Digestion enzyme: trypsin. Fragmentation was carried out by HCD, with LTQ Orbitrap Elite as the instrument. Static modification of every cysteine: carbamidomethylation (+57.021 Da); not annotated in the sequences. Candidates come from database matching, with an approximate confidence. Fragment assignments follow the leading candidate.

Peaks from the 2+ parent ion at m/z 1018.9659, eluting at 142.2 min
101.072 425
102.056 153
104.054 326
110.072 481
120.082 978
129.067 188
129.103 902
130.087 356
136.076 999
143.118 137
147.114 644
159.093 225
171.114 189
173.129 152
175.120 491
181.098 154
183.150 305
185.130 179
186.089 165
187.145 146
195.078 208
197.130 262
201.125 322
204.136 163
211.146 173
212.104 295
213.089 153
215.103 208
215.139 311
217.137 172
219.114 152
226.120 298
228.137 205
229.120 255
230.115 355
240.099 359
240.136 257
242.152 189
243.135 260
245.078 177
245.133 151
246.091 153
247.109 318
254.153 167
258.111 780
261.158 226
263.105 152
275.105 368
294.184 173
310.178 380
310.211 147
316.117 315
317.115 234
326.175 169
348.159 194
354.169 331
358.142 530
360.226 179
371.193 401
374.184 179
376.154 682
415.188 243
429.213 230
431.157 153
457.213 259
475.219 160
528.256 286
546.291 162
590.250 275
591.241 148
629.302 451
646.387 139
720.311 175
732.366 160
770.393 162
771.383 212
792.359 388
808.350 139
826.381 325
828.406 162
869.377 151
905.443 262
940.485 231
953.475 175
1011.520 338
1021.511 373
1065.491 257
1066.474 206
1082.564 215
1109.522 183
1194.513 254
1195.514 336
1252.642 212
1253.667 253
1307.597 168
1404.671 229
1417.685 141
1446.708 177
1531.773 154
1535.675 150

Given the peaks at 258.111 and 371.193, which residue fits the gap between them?
Observed difference: 113.082. Matching residue: leucine or isoleucine (L/I). Residue mass: 113.084.

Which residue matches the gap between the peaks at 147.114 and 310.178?
With a residue mass of 163.063, tyrosine (Y) matches the gap of 163.064.

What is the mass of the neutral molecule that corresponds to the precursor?
Neutral mass = 2 × (m/z − 1.00728) = 2035.917 Da.

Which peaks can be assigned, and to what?
147.114 is y1, 310.178 is y2, 528.256 is y4, 629.302 is y5, 792.359 is y6, 905.443 is y7, 1065.491 is y8, 1194.513 is y9, 1307.597 is y10, 1535.675 is y12, 258.111 is b2, 371.193 is b3, 129.103 is y1-H2O, 130.087 is y1-NH3, 240.099 is b2-H2O, 354.169 is b3-NH3, 826.381 is b7-NH3, 101.072 is a1, 230.115 is a2, 102.056 is imm(E), 104.054 is imm(M), 136.076 is imm(Y), 1195.514 is y9 iso1

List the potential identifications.
QELMNNLECIYTSMYK
Posterior probability: 99%
Also possible: none in contention

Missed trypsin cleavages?
Missed sites: 0.

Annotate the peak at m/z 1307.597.
That peak, m/z 1307.597, is y10: the last 10 residues (LECIYTSMYK), charge 1+.